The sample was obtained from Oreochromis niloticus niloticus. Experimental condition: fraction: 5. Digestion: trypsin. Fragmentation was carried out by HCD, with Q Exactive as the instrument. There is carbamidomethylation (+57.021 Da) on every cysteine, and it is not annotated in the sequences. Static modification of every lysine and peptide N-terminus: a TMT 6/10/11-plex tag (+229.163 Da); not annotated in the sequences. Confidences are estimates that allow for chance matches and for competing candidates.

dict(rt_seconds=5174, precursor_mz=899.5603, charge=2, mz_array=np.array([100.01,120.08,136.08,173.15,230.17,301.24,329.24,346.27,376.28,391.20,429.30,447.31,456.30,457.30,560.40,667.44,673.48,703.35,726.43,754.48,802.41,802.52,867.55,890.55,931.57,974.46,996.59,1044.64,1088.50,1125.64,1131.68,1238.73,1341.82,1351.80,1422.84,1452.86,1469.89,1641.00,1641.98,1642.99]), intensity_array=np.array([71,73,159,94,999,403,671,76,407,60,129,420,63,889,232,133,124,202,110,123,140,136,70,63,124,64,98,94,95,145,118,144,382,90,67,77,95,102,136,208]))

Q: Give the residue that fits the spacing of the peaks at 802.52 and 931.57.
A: The two peaks differ by 129.05; this matches glutamate (E), residue mass 129.04.

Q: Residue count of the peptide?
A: It contains 12 residues.

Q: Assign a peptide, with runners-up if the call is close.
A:
1. VQPLSLEELLAK [99%]

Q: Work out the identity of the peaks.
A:
376.28  y1+
447.31  y2+
560.40  y3+
673.48  y4+
802.52  y5+
931.57  y6+
1044.64  y7+
1131.68  y8+
1341.82  y10+
1469.89  y11+
329.24  b1+
457.30  b2+
667.44  b4+
867.55  b6+
996.59  b7+
1125.64  b8+
1238.73  b9+
1351.80  b10+
1422.84  b11+
1452.86  y11-NH3+
726.43  y11-H2O++
301.24  a1+
429.30  a2+
890.55  prec-H2O++
230.17  tag ion

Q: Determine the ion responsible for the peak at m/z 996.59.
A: The ion observed at m/z 996.59 is b7+. It represents the first 7 residues (VQPLSLE), charge 1+.

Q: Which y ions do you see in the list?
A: y1, y2, y3, y4, y5, y6, y7, y8, y10 and y11.